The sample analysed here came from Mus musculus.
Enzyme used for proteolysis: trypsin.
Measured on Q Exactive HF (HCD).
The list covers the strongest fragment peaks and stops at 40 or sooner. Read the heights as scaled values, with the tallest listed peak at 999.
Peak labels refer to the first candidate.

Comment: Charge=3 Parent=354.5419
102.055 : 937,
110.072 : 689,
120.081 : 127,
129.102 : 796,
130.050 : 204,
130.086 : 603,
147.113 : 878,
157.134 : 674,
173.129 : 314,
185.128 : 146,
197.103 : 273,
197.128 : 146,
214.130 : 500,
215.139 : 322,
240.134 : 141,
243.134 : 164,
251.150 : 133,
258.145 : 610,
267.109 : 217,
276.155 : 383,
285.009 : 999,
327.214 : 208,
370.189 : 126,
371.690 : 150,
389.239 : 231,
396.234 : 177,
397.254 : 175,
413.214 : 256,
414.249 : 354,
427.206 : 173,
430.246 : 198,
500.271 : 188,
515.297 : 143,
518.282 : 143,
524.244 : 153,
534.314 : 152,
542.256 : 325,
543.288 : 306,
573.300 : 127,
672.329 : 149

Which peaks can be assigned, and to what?
E immonium = 102.055, H immonium = 110.072, y1-H2O = 129.102, y1-NH3 = 130.086, y1 = 147.113, a2 = 157.134, b2 = 185.128, y3 = 397.254, y7-H2O++ = 430.246, y4 = 534.314

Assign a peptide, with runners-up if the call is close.
ALETIHHLK, probability 0.98

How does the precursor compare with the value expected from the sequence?
m/z calculated: 354.5416. Resulting error: +0.9 ppm.

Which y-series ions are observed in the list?
y1, y3 and y4.

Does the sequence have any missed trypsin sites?
None.

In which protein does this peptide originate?
DmX-like protein 2 (Dmxl2, Q8BPN8), residues 308 to 316.